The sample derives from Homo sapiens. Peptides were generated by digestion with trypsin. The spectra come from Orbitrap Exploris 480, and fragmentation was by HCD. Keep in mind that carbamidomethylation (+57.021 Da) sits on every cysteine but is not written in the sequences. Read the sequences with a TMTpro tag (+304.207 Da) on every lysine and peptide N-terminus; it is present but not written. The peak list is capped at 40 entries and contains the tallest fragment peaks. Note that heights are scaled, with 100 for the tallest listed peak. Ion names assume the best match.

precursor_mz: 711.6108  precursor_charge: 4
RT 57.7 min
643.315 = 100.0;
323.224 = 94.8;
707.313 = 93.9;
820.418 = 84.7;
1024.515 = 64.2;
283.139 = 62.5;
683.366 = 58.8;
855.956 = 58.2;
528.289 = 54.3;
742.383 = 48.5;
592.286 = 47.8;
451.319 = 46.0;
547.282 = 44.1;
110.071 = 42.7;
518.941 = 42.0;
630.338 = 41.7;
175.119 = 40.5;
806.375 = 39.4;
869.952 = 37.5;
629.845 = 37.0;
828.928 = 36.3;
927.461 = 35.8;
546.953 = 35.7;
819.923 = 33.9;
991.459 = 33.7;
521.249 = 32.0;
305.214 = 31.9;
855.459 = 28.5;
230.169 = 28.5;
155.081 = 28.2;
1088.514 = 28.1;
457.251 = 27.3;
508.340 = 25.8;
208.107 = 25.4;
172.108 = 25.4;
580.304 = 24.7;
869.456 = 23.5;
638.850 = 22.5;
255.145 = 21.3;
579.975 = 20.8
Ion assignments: 110.071 imm H | 175.119 y1 | 283.139 int. PGQ | 305.214 cleaved tag | 457.251 y5-CH4SO | 521.249 y5 | 528.289 y6-CH4SO | 592.286 y6 | 629.845 b8-H2O²⁺ | 630.338 b8-NH3²⁺ | 638.850 b8²⁺ | 643.315 y7-CH4SO | 707.313 y7 | 742.383 y8-CH4SO | 806.375 y8 | 819.923 b11-H2O²⁺ | 820.418 b11-NH3²⁺ | 828.928 b11²⁺ | 869.456 b12-H2O²⁺ | 869.952 b12-NH3²⁺ | 927.461 y10-CH4SO | 991.459 y10 | 1024.515 y11-CH4SO | 1088.514 y11
Putative peptide: QPQFISRDWHGVPGQVDAAM[Oxidation]AGR (0.90)
Formula: C118[13C]7H192N36[15N]2O36S; Calculated mass: 2842.4258 Da; Error: -4.1 ppm; Share of listed intensity explained: 64%; Cleavages seen: 9 of 22; Precursor neutral mass: 2842.414 Da; Residues the ladder does not order: Q1-D8, W9-G11, G14-Q15, A19-G22